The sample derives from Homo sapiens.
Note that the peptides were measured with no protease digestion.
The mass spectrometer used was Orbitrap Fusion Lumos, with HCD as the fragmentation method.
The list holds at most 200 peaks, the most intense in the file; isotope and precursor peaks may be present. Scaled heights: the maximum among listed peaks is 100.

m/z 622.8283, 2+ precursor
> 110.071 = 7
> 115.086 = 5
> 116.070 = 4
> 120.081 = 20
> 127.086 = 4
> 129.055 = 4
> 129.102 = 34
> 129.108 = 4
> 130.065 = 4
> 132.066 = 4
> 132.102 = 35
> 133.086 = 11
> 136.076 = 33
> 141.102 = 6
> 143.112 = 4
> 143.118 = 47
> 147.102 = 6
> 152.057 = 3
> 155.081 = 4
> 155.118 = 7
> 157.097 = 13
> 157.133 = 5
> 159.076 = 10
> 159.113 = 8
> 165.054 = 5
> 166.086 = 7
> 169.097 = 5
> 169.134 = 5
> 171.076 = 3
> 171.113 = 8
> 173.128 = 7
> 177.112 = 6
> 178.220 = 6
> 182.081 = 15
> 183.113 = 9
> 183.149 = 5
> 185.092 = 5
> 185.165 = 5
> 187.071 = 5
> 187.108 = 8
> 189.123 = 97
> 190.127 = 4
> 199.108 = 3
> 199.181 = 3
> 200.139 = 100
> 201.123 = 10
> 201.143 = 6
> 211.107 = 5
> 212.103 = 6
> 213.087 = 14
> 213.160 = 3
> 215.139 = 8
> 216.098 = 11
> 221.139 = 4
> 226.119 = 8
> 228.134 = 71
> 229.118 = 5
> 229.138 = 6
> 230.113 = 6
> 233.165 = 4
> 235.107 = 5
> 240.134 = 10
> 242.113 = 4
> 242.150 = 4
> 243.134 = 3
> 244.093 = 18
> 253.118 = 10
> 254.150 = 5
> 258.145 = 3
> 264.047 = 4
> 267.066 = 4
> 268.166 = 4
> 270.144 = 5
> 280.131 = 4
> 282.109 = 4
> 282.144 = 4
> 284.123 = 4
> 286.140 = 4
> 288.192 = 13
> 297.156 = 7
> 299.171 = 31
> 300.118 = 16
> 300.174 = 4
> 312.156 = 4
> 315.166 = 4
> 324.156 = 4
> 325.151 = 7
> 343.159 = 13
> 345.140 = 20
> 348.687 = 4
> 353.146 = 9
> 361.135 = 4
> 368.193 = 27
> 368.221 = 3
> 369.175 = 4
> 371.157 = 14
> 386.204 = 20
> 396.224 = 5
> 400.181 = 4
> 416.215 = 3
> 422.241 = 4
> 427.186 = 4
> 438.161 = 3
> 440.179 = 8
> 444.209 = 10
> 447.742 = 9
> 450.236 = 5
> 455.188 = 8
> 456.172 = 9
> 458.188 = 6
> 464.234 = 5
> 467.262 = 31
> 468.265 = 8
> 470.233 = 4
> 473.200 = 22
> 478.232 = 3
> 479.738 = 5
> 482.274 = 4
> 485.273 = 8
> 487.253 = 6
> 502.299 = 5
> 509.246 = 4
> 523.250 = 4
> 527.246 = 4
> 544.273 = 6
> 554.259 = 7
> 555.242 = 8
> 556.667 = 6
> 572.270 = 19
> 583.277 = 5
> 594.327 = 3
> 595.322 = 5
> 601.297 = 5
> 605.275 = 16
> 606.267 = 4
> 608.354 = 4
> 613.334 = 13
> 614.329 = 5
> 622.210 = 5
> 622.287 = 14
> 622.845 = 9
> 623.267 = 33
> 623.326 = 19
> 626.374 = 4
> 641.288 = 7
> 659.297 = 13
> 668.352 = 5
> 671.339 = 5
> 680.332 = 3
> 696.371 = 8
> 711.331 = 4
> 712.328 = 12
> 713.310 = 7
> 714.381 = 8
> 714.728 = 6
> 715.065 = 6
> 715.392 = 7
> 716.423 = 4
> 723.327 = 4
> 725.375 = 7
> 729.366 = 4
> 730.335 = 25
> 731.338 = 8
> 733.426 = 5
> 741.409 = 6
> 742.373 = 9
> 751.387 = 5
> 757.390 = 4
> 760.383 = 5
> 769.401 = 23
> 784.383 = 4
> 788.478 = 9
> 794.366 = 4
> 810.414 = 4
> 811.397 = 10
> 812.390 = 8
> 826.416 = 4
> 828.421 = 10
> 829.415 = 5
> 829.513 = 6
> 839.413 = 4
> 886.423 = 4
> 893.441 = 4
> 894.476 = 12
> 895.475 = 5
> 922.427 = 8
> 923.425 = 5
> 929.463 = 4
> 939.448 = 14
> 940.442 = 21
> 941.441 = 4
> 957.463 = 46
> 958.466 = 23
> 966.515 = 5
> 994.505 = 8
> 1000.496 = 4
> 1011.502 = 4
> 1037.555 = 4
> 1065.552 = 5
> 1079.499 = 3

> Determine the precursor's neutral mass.
The calculation (m/z − 1.00728) × 2 returns 1243.642 Da.

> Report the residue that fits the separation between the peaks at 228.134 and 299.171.
A residue mass of 71.037, that of alanine (A), matches the observed gap of 71.037.

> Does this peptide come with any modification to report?
Modifications to report: none.

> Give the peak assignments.
| m/z | ion |
|---|---|
| 129.102 | int VG-CO |
| 132.102 | y1 |
| 157.097 | int VG |
| 159.076 | int AS |
| 159.113 | int SV-CO |
| 169.097 | int SV-H2O |
| 171.113 | y2-H2O |
| 187.108 | int SV |
| 189.123 | y2 |
| 190.127 | y2 iso1 |
| 200.139 | a2 |
| 201.123 | int EV-CO |
| 201.143 | a2 iso1 |
| 211.107 | b2-NH3 |
| 212.103 | int QT-H2O |
| 216.098 | int TN |
| 228.134 | b2 |
| 229.118 | int EV |
| 229.138 | b2 iso1 |
| 230.113 | int QT |
| 240.134 | int ASV-H2O |
| 244.093 | int NE |
| 258.145 | int ASV |
| 282.144 | b3-NH3 |
| 286.140 | int EVG |
| 288.192 | y3 |
| 297.156 | int SVQ-H2O |
| 299.171 | b3 |
| 300.174 | b3 iso1 |
| 315.166 | int SVQ |
| 325.151 | int NEV-H2O |
| 343.159 | int NEV |
| 345.140 | int TNE |
| 368.193 | b4-H2O |
| 369.175 | b4-NH3 |
| 386.204 | b4 |
| 400.181 | int NEVG |
| 416.215 | int SVQT |
| 444.209 | int TNEV |
| 467.262 | b5-H2O |
| 468.265 | b5-H2O iso1 |
| 473.200 | int QTNE |
| 485.273 | b5 |
| 595.322 | b6-H2O |
| 613.334 | b6 |
| 696.371 | b7-H2O |
| 714.381 | b7 |
| 742.373 | y7-H2O |
| 760.383 | y7 |
| 810.414 | b8-H2O |
| 811.397 | b8-NH3 |
| 828.421 | b8 |
| 929.463 | y9-NH3 |
| 939.448 | b9-H2O |
| 940.442 | b9-NH3 |
| 941.441 | b9-NH3 iso1 |
| 957.463 | b9 |
| 958.466 | b9 iso1 |
| 1000.496 | y10-NH3 |

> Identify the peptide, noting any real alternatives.
NIASVQTNEVGL 99%